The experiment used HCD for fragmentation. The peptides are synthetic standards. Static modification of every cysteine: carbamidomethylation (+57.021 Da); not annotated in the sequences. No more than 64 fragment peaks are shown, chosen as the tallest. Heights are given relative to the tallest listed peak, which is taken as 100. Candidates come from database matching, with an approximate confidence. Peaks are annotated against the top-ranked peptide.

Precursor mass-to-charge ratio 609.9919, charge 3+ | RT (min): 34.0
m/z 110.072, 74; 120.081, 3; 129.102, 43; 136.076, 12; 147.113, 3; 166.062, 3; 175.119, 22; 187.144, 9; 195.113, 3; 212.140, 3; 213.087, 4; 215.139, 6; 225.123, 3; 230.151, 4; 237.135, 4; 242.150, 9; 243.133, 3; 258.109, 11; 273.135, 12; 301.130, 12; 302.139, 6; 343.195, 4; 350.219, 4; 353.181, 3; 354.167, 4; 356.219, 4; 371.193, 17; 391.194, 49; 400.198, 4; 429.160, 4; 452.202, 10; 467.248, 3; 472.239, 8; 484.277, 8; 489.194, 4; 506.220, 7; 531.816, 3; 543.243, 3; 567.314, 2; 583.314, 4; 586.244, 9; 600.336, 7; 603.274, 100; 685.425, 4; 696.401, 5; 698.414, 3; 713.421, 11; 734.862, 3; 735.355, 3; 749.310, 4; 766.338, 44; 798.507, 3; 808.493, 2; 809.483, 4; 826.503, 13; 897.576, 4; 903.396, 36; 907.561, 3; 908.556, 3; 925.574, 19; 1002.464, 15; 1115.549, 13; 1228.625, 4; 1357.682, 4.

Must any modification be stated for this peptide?
Modifications to report: none.

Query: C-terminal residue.
R = arginine.

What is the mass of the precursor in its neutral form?
(m/z − 1.00728) × 3 = 1826.954 Da.

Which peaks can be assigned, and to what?
175.119: y1, 391.194: y3, 506.220: y4, 603.274: y5, 302.139: y5^2, 766.338: y6, 903.396: y7, 452.202: y7^2, 1002.464: y8, 1115.549: y9, 1228.625: y10, 1357.682: y11, 230.151: b2, 600.336: b5, 713.421: b6, 826.503: b7, 925.574: b8, 531.816: b9^2, 489.194: y4-17, 586.244: y5-17, 749.310: y6-17, 734.862: y12-17^2, 212.140: b2-18, 583.314: b5-17, 808.493: b7-18, 809.483: b7-17, 907.561: b8-18, 685.425: a6, 798.507: a7, 897.576: a8, 187.144: internal TL-28, 213.087: internal PD, 215.139: internal TL, 225.123: internal EI-18, 237.135: internal VH, 242.150: internal LQ, 243.133: internal EI, 258.109: internal QE, 273.135: internal HY-28, 301.130: internal HY, 350.219: internal LVH, 353.181: internal LQE-18, 356.219: internal EIL, 371.193: internal LQE, 400.198: internal VHY, 429.160: internal PDSE, 472.239: internal TLQE, 484.277: internal LQEI, 110.072: imm(H), 136.076: imm(Y)

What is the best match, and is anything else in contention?
KTLQEILVHYPDSER
Assignment confidence: 0.99

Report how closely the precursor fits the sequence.
The error is +0.7 ppm, given a calculated m/z of 609.9915.